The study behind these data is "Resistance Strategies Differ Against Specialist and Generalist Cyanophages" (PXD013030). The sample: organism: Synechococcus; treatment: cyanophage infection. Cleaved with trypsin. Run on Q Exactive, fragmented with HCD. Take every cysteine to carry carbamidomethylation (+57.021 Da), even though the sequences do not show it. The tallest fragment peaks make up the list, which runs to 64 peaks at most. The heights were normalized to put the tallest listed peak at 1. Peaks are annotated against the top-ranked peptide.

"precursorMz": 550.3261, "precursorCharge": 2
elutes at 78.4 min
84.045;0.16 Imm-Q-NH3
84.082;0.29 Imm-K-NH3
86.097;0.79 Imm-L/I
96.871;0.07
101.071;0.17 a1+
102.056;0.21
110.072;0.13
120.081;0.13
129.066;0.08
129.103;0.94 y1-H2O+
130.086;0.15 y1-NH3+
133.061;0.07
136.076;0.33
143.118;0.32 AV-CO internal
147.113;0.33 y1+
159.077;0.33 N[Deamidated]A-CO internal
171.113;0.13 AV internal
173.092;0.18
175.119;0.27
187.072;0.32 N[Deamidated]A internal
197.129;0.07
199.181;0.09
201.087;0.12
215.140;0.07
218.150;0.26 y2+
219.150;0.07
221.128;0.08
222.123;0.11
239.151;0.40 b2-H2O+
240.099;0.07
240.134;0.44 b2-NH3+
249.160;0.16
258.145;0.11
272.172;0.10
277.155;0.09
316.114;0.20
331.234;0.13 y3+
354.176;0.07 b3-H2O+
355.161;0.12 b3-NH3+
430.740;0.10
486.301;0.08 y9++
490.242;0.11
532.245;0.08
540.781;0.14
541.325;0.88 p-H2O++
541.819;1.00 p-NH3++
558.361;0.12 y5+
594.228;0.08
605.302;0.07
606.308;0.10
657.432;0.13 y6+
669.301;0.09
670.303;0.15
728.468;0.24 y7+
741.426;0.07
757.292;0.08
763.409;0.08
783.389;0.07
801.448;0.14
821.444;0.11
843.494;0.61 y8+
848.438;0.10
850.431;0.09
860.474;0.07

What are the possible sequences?
QKN[Deamidated]AVNILAK
Confidence: very strong, 99%
Competing matches: none found

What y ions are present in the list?
y1, y2, y3, y5, y6, y7, y8 and y9.